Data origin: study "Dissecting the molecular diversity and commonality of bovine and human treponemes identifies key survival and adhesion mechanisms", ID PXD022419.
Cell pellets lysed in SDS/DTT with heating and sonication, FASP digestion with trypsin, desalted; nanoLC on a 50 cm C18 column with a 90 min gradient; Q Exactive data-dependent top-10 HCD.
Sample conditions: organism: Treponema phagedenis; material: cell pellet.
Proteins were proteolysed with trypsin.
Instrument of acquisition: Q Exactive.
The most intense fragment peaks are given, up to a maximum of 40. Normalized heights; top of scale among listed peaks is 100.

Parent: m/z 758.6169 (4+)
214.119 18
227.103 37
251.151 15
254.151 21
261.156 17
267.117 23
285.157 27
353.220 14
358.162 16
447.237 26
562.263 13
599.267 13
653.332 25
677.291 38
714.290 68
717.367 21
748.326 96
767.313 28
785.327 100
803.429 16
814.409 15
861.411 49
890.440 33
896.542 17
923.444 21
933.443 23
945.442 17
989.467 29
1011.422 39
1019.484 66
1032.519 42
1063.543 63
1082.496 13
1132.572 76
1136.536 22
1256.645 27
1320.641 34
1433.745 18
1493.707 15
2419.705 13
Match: HSAMTADAPEFVQNVLGEM(+15.99)ALNKGDELK 0.90
Mods: oxidation on M19; Formula: C129H207N35O45S2; Error: -1.4 ppm; Explained intensity: 30%
Assigned peaks: 358.162: int. DEL, 599.267: b6, 714.290: b7, 717.367: y13 2+, 767.313: b8-H2O, 785.327: b8, 803.429: y7, 1011.422: b10, 1256.645: y12-CH4SO, 1320.641: y12, 1433.745: y13